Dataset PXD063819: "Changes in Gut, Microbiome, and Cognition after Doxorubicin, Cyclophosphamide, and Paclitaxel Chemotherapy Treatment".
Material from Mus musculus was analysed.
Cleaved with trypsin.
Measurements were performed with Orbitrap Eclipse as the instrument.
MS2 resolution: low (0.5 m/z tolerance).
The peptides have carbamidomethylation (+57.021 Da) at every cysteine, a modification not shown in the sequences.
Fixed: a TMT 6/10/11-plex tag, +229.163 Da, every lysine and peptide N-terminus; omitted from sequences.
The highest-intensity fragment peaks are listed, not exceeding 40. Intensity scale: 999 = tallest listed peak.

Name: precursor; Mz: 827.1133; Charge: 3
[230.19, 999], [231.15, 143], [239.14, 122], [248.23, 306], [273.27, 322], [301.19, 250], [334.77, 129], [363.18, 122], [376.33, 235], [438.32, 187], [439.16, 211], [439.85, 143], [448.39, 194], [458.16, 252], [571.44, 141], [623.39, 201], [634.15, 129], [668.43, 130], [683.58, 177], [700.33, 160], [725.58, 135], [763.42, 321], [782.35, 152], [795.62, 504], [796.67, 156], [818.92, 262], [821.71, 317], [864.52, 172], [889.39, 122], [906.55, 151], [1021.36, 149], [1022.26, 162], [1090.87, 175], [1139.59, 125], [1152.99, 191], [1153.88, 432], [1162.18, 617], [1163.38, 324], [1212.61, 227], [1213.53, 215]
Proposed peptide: AHTEGSTVVRPLLHEFVSDR
Estimated probability: 0.90
Alternatives: -
Mods: only the fixed ones
Elemental formula: C106[13C]4H176N31[15N]O33
Monoisotopic mass: 2478.3182 Da
Precursor error: -0.1 ppm
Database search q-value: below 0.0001
Source protein: Sucrase-isomaltase, intestinal (Mgam, A0A571BF69)
Protein positions: 3389-3408
Precursor neutral mass: 2478.318 Da
Peak assignments: 623.39 is y5, 889.39 is y7, 1212.61 is y10, 906.55 is y16(2+), 1021.36 is y18(2+), 301.19 is b1, 438.32 is b2, 668.43 is b4, 334.77 is b4(2+), 363.18 is b5(2+), 864.52 is b14(2+), 1152.99 is b19(2+), 458.16 is y4-H2O, 273.27 is a1, 725.58 is b5 or y12-H2O(2+), 1213.53 is y10 M+1